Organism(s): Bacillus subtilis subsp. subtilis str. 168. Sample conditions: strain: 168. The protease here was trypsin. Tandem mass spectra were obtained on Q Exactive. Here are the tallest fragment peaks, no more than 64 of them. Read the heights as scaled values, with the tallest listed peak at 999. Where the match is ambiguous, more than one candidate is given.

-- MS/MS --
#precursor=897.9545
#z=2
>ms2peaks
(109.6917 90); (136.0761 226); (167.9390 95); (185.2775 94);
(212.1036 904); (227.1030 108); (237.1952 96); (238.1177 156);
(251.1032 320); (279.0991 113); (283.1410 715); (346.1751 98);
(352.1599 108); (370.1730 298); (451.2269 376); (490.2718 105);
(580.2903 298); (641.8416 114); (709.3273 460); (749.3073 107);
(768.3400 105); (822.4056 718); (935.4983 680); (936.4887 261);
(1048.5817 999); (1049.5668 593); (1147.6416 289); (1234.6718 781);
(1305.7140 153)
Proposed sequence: DYPNASVILLEQNYR
Confidence: 99%
Other candidates: n/a
Mods: none
Elemental formula: C80H123N21O26
Matched intensity: 74%
Cleavages seen: 9 of 14
Source protein: ATP-dependent DNA helicase PcrA (pcrA, O34580)
Protein's organism: Bacillus subtilis
Neutral mass: 1793.894 Da
Fragment matches: y4 580.2903, y5 709.3273, y6 822.4056, y7 935.4983, y8 1048.5817, y9 1147.6416, y10 1234.6718, y11 1305.7140, b2 279.0991, a2 251.1032, internal PN 212.1036, internal PNA 283.1410, internal PNAS 370.1730, immonium Y 136.0761